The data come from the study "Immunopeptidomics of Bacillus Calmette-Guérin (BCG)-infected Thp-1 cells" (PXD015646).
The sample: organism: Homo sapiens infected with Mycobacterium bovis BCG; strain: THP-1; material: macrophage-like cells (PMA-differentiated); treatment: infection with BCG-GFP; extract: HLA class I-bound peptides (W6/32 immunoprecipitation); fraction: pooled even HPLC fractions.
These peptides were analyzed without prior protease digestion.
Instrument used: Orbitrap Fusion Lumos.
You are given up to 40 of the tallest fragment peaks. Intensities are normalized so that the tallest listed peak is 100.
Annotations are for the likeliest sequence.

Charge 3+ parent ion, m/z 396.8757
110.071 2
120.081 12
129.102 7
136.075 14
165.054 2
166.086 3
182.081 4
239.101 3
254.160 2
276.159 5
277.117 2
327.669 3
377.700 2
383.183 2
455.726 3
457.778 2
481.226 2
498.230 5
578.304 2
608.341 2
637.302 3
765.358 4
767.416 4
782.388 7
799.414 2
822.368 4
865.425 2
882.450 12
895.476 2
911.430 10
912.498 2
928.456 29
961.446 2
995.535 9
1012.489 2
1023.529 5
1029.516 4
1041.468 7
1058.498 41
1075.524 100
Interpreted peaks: 166.086: y(1) +F; 578.304: y(4) +RQQ; 822.368: y(6) +ED; 1075.524: y(8) +PR; 767.416: b(6); 895.476: b(7) +Q; 1023.529: b(8) +Q; 277.117: y(2)-NH3; 961.446: y(7)-NH3; 481.226: y(7)-NH3^2+; 1058.498: y(8)-NH3; 995.535: a(8); 254.160: int PR; 498.230: int PRED; 782.388: int PREDRQ; 120.081: immonium F
Peptide: IPREDRQQF
Est. probability: 0.99
Competing matches: none in contention
Modified residues: none
Intensity explained: 61%
Bond coverage: 6 of 8
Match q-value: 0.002
Protein match: Integrin alpha-7 (ITGA7, Q13683)
Neutral mass: 1187.605 Da
Order not shown by the fragments: P2-R3, E4-D5